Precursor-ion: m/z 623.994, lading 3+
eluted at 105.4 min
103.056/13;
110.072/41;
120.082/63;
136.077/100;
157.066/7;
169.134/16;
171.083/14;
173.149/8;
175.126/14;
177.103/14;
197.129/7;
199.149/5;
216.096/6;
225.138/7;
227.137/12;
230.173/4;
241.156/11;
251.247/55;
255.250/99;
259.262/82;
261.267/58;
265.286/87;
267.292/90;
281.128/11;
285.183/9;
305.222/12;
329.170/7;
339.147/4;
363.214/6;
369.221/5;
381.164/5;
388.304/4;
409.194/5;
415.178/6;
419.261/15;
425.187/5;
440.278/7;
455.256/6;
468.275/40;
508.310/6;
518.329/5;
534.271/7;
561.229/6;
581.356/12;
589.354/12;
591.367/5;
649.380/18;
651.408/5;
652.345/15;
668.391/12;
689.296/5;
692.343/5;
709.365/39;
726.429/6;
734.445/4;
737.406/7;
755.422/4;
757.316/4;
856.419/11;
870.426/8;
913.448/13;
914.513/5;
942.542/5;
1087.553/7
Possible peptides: {"(tmtpro)-YLSSTTGFGTNYVR": "99%"}
Molecular formula: C78[13C]7H129N19[15N]2O26 | Calculated monoisotopic mass: 1868.9593 Da | Backbone bonds with an ion: 8 of 13 | Protein: 3-keto-steroid reductase/17-beta-hydroxysteroid dehydrogenase 7 (Hsd17b7, A0A8C2M2F1) | Protein positions: 285-298 | Taxon: Cricetulus griseus | Precursor neutral mass: 1868.960 Da
Ions assigned:
ion	m/z
imm(Y)	136.077
imm(F)	120.082
b1	468.275
y6	709.365
y5	652.345
y8	913.448
b3	668.391
b2	581.356
y7	856.419
a1	440.278
b4-H2O	737.406
y4-NH3	534.271
y6-NH3	692.343
b4	755.422

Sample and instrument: Source organism: Cricetulus griseus. The sample: run type: fraction series; strain: CHO-K1 GS; material: cells; extract: tryptic peptides, high pH reversed-phase fraction; fraction: fraction 3. Protease used: trypsin. Instrument of acquisition: timsTOF Pro.